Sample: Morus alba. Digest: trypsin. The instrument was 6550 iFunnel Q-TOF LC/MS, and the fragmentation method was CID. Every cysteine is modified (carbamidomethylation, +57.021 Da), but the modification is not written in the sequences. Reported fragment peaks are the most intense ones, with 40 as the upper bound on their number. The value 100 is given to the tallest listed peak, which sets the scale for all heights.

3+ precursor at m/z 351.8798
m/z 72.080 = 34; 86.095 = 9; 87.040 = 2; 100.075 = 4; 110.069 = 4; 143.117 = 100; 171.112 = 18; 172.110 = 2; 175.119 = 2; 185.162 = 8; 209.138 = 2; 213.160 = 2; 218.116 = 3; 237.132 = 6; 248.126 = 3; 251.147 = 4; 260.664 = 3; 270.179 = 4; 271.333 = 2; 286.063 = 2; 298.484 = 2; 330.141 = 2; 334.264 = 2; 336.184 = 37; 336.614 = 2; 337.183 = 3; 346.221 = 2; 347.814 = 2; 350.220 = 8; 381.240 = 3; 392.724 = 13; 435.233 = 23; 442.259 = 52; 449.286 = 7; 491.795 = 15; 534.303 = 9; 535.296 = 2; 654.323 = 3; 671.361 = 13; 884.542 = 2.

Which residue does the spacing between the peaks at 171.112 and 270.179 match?
The residue mass of valine (V) is 99.068, which matches the gap of 99.067.

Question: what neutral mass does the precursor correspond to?
From (m/z − 1.00728) × 3 we get 1052.618 Da.

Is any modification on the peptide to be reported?
No reportable modification.

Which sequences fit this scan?
AVVIHVPYR
Probability correct: 99%

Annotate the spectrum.
72.080 [immonium V], 86.095 [immonium L/I], 110.069 [immonium H], 143.117 [a2], 171.112 [b2], 175.119 [y1], 185.162 [internal VI-28], 209.138 [internal HV-28], 213.160 [internal VI], 237.132 [internal HV], 251.147 [internal IH], 260.664 [b5^2], 270.179 [b3], 336.184 [y5^2], 350.220 [internal VIH], 392.724 [y6^2], 435.233 [y3], 442.259 [y7^2], 449.286 [internal VVIH], 491.795 [y8^2], 534.303 [y4], 654.323 [y5-17], 671.361 [y5]

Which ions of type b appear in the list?
b2, b3 and b5.

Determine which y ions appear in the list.
y1, y3, y4, y5, y6, y7 and y8.